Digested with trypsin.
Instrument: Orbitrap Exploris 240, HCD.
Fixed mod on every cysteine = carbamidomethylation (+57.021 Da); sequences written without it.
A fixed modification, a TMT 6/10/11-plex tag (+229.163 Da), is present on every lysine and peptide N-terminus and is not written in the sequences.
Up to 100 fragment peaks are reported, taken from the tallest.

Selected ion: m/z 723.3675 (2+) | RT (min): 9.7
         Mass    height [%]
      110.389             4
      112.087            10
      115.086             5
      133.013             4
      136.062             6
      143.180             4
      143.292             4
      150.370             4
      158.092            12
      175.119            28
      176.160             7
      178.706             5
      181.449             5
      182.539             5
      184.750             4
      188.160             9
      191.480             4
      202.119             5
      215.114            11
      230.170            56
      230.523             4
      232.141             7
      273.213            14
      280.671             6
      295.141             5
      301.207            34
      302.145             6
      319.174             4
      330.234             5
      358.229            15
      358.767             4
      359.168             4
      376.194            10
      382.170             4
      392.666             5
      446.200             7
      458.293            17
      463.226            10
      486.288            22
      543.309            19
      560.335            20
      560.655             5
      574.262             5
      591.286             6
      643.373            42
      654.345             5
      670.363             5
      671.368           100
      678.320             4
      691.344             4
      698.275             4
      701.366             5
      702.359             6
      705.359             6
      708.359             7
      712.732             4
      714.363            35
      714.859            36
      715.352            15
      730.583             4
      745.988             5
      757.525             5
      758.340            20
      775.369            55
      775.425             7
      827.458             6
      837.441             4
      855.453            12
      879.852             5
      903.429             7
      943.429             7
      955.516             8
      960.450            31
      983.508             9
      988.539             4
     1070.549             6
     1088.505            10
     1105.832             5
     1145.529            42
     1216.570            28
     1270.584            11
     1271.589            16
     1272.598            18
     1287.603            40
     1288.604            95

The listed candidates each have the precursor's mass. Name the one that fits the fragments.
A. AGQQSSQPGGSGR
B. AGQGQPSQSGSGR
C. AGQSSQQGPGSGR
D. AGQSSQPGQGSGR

B = AGQGQPSQSGSGR. Compare the matched b and y ions: 12 for A, 20 for B, 11 for C and 11 for D.

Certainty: 0.99
Fragment matches: y1+ (175.119) | y2+ (232.141) | y3+ (319.174) | y4+ (376.194) | y5+ (463.226) | y6+ (591.286) | y7+ (678.320) | y8+ (775.369) | y9+ (903.429) | y10+ (960.450) | y11+ (1088.505) | y12+ (1145.529) | b1+ (301.207) | b2+ (358.229) | b3+ (486.288) | b4+ (543.309) | b5+ (671.368) | b7+ (855.453) | b8+ (983.508) | b9+ (1070.549) | y1-NH3+ (158.092) | y2-NH3+ (215.114) | y3-NH3+ (302.145) | y4-NH3+ (359.168) | y5-NH3+ (446.200) | y6-NH3+ (574.262) | y8-NH3+ (758.340) | y10-NH3+ (943.429) | b5-NH3+ (654.345) | b7-H2O+ (837.441) | a1+ (273.213) | a2+ (330.234) | a3+ (458.293) | a5+ (643.373) | a7+ (827.458) | a8+ (955.516) | precursor-H2O++ (714.363) | precursor-NH3++ (714.859) | imm R-NH3 (112.087) | intact tag (230.170)